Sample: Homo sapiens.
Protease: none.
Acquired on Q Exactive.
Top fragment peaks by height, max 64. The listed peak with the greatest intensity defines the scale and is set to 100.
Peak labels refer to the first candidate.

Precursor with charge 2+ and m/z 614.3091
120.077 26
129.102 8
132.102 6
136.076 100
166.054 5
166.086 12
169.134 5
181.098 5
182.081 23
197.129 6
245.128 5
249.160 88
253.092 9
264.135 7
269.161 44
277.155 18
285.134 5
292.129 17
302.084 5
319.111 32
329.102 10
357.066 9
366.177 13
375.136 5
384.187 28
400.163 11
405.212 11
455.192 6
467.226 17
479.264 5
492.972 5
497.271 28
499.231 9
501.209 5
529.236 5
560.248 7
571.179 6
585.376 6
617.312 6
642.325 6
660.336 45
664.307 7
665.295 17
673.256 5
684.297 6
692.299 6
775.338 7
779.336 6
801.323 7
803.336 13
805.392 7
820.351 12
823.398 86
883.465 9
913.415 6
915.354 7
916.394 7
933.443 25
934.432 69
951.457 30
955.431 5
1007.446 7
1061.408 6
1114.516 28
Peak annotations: 132.102 is y1 +L, 269.161 is y2 +H, 384.187 is y3 +D, 497.271 is y4 +L, 660.336 is y5 +Y, 823.398 is y6 +Y, 951.457 is y7 +Q, 1114.516 is y8 +Y, 277.155 is b2 +LY, 405.212 is b3 +Q, 366.177 is y3-18, 479.264 is y4-18, 642.325 is y5-18, 805.392 is y6-18, 933.443 is y7-18, 934.432 is y7-17, 467.226 is y7-18^2+, 249.160 is a2, 253.092 is int. DH, 264.135 is int. YQ-28, 292.129 is int. YQ, 455.192 is int. YQY, 529.236 is int. YLDH, 136.076 is immonium Y
Proposed peptide: LYQYYLDHL - 99%
Modified residues: none | Theoretical neutral mass: 1226.5972 Da | Mass error: +5.3 ppm | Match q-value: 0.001 | Protein match: Transcriptional regulator ATRX (ATRX, P46100) | Measured neutral mass: 1226.604 Da | Residues the ladder does not order: none